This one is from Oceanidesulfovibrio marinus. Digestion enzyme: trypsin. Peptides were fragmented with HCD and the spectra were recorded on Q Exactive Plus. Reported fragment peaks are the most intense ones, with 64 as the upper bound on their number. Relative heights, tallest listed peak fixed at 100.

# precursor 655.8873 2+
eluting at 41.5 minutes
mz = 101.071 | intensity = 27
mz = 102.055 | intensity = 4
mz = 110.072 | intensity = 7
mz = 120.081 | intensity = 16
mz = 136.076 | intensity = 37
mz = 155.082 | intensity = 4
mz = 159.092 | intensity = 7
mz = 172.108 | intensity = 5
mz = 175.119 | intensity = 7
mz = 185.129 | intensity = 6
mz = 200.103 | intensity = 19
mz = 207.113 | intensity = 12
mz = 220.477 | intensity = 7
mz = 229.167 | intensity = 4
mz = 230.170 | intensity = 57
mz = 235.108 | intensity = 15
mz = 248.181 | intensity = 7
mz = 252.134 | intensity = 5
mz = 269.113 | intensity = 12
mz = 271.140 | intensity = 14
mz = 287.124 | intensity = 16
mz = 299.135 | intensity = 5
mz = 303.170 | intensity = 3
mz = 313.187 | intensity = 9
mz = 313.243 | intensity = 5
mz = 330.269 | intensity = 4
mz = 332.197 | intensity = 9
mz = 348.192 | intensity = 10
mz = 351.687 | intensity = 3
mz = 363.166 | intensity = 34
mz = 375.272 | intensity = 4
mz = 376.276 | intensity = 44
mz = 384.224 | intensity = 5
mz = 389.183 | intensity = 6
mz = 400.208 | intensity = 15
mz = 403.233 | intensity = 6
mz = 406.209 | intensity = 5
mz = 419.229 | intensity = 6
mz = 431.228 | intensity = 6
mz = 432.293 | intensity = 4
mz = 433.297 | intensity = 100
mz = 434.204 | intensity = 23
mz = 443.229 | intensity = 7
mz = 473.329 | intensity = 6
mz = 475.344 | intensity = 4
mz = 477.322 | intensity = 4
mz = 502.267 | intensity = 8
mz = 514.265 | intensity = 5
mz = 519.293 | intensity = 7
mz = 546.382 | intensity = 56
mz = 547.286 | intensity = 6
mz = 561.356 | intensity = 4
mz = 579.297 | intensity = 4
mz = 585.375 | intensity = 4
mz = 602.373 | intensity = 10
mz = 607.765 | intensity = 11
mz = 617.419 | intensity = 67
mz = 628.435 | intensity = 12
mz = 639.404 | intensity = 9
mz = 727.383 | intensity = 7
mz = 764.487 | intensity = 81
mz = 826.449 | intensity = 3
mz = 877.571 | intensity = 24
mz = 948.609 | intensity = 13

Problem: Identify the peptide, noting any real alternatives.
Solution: YAQALFALGK[+229.1629] 99%

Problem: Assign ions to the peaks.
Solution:
immonium Q	101.071
immonium F	120.081
immonium Y	136.076
internal AQ-CO	172.108
internal AL	185.129
internal AQ	200.103
a2	207.113
intact tag	230.170
b2	235.108
internal AQA	271.140
internal QAL	313.187
internal ALF	332.197
b3	363.166
y1	376.276
internal AQAL	384.224
internal ALFA	403.233
a4	406.209
y2	433.297
b4	434.204
a5	519.293
y3	546.382
b5	547.286
y4	617.419
y5	764.487
y6	877.571
y7	948.609

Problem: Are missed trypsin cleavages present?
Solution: The peptide contains none.